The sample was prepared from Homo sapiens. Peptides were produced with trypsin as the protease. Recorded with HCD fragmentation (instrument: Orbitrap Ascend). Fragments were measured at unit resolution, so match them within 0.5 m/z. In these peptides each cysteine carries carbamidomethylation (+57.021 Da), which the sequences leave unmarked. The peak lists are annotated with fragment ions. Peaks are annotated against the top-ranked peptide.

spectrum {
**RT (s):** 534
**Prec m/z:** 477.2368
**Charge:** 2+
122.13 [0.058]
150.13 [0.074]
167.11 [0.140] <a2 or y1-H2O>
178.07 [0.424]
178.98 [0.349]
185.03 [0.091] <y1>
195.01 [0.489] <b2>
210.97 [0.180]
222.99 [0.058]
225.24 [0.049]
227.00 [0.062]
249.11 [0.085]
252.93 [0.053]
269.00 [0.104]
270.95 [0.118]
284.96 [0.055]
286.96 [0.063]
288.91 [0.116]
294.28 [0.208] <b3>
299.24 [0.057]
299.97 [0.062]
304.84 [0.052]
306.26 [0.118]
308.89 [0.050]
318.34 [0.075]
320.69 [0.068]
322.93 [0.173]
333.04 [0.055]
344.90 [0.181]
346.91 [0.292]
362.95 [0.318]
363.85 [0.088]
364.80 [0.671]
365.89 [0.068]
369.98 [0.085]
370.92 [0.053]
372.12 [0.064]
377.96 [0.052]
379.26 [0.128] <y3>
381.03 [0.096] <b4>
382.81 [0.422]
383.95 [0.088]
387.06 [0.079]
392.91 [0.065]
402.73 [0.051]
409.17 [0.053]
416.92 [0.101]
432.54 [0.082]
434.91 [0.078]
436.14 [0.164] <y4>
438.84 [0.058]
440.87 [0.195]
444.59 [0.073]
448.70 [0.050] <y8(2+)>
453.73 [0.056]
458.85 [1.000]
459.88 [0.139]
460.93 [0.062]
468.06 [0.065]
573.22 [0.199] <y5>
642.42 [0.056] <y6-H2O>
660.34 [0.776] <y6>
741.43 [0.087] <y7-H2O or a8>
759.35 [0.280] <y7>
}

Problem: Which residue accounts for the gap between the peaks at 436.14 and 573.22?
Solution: The spacing of 137.08 matches histidine (H), whose residue mass is 137.06.

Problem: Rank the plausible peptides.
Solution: GHVSHGHGR[Label:13C(6)15N(4)], probability 99%

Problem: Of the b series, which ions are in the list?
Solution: b2, b3 and b4.

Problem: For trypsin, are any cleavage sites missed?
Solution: There are none.